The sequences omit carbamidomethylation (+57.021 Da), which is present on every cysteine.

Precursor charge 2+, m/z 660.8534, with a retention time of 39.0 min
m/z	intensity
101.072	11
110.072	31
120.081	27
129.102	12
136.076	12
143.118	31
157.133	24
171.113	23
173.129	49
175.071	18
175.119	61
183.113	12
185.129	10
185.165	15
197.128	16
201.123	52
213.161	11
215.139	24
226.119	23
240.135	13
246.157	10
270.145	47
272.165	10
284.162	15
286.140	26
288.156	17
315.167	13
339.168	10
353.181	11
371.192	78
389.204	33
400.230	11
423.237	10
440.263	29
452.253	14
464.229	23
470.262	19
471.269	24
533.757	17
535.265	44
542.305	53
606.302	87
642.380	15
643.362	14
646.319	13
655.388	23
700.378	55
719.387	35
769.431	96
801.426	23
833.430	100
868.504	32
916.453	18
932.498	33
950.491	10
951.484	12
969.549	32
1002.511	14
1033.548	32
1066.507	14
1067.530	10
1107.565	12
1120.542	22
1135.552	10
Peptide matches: {"SSITVNLAAAM[+15.9949]AR": 0.99}
Modified residues: oxidation on M11; Formula: C54H97N17O19S; Error: +4.2 ppm; Explained intensity: 54%; Backbone bonds with an ion: 10 of 12; Species: Frankia alni; Precursor neutral mass: 1319.692 Da
Labelled peaks: {"b2": 175.071, "y1": 175.119, "y2": 246.157, "b3-H2O": 270.145, "b3": 288.156, "internal TVN": 315.167, "b4-H2O": 371.192, "b4": 389.204, "y4-CH4SO": 400.230, "y4": 464.229, "b5-H2O": 470.262, "y5-CH4SO": 471.269, "y5": 535.265, "y6-CH4SO": 542.305, "y6": 606.302, "y7-CH4SO": 655.388, "y7": 719.387, "y8-CH4SO": 769.431, "y8": 833.430, "y9-CH4SO": 868.504, "y9": 932.498, "y10-CH4SO": 969.549, "y10": 1033.548}

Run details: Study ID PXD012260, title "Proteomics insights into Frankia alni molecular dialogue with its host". Sample from Frankia alni ACN14a. Protease for the digest: trypsin. Acquisition was done on Q Exactive.